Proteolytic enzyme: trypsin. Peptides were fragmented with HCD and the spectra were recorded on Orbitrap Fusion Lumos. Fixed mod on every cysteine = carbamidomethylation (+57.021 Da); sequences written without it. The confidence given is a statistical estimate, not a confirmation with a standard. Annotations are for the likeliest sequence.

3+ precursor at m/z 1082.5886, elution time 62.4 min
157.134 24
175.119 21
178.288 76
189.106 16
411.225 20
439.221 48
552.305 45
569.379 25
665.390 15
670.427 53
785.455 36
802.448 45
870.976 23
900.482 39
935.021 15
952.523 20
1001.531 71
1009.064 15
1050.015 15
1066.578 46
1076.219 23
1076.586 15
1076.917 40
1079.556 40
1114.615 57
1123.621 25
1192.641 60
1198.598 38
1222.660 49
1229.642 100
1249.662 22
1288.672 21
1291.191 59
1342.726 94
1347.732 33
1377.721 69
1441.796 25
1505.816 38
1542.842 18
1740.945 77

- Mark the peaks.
  175.12 is y1, 411.23 is a4, 439.22 is b4, 552.31 is b5, 569.38 is y5, 665.39 is b6, 670.43 is y6, 785.46 is y7, 802.45 is b7, 870.98 is y16^2+, 900.48 is y8, 935.02 is y17^2+, 952.52 is b18^2+, 1001.53 is y9, 1009.06 is b19^2+, 1066.58 is b20^2+, 1076.59 is p-H2O^3+, 1076.92 is p-NH3^3+, 1079.56 is b10, 1114.62 is y10, 1192.64 is b11, 1222.66 is y23^2+, 1229.64 is y11, 1249.66 is b12, 1288.67 is b24^2+, 1291.19 is y24^2+, 1342.73 is y12, 1347.73 is y25^2+, 1377.72 is b13, 1441.80 is y13, 1505.82 is b14, 1542.84 is y14, 1740.95 is y16

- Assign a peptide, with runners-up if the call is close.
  {"[Gln->pyro-Glu]-QVDLIIHGGYLGQKPTTVIDLTDDTPVVVR": "confident, 99%"}